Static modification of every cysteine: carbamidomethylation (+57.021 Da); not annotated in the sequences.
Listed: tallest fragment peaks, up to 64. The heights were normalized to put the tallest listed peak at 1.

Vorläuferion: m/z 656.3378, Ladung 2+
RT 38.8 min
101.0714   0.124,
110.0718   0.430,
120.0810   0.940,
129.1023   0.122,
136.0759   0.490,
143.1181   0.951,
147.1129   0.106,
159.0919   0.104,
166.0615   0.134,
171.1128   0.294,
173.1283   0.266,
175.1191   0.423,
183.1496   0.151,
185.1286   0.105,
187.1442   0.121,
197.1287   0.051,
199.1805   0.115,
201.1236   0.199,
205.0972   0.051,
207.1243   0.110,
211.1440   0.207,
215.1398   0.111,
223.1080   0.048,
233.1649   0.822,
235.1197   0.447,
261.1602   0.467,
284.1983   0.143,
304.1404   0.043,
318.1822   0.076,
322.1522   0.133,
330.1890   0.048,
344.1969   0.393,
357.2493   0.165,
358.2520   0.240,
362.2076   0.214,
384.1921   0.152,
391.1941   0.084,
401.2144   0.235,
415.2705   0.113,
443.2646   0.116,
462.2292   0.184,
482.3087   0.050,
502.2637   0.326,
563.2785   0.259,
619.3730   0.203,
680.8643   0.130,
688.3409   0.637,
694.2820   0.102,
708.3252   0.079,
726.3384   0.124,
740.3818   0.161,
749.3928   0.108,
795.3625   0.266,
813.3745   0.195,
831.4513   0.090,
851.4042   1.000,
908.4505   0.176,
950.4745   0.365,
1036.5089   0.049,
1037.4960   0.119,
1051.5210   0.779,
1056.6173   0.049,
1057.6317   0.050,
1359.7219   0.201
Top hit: FLTVYWTPER
Estimated confidence: very strong, 99%
Lower-ranked matches: none in contention
Modified residues: none
Monoisotopic mass: 1310.6659 Da
Share of listed intensity explained: 54%
Backbone bonds with an ion: 7 of 9
Taxon: Homo sapiens
Interpreted peaks: y1 at 175.1191 | y3 at 401.2144 | y4 at 502.2637 | y5 at 688.3409 | y6 at 851.4042 | y7 at 950.4745 | y8 at 1051.5210 | b2 at 261.1602 | b3 at 362.2076 | y3-NH3 at 384.1921 | b3-H2O at 344.1969 | b4-H2O at 443.2646 | a2 at 233.1649 | internal-TV-CO at 173.1283 | internal-LT-CO at 187.1442 | internal-LT-H2O at 197.1287 | internal-TV at 201.1236 | internal-LT at 215.1398 | imm(F) at 120.0810 | imm(Y) at 136.0759 | imm(W) at 159.0919

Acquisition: Sample origin: Homo sapiens. Recorded for this sample: run type: fraction series; strain: Hep3B; material: cells; health: hepatocellular carcinoma; method: Q Exactive, data-dependent LC-MS/MS; fraction: fraction 18. MS/MS fragmentation: HCD.